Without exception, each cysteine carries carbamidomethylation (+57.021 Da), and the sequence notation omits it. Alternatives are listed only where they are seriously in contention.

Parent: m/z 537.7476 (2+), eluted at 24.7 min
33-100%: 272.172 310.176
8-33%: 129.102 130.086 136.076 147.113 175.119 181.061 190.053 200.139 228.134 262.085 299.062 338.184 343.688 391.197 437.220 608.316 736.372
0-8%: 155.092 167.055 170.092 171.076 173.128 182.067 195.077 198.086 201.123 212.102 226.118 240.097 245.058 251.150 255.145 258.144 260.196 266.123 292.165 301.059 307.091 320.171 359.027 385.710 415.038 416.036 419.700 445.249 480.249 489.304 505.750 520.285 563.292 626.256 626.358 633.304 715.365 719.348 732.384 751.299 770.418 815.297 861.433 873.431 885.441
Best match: [Acetyl]-M[Oxidation]DGSHSAALK
P(correct): 90%
Alternative assignments: none found
Chemical formula: C43H71N13O17S | Precursor error: -0.5 ppm | Intensity explained: 19% | Bonds covered: 6 of 9 | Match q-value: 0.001 | Protein match: NIPA-like protein 3 (NIPAL3, Q6P499) | Protein's organism: Homo sapiens | Neutral mass: 1073.481 Da | Residues the ladder does not order: G3-S4, S6-A8
Peak labels: {"y1 +K": 147.113, "y2 +L": 260.196, "y5 +SAA": 489.304, "y6 +H": 626.358, "y8 +GS": 770.418, "y8++": 385.710, "y9 +D": 885.441, "b1 +[Acetyl]-M[Oxidation]": 190.053, "b8": 815.297, "y1-H2O": 129.102, "y1-NH3": 130.086, "b8-CH4SO": 751.299, "precursor-CH4SO++": 505.750}

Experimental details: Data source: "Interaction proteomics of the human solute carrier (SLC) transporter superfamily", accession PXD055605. The sample was prepared from Homo sapiens. Sample conditions: strain: HEK 293 Jump In T-REx; material: cells; genotype: overexpression of strep-HA-tagged SLC15A3; treatment: doxycycline induction; dose: 1 µg/mL doxycycline; time: 24 h induction; medium: high-glucose DMEM with 10% FBS; extract: StrepTactin affinity purification. The digestion used trypsin. For these measurements the instrument was Q Exactive and fragmentation was done by HCD.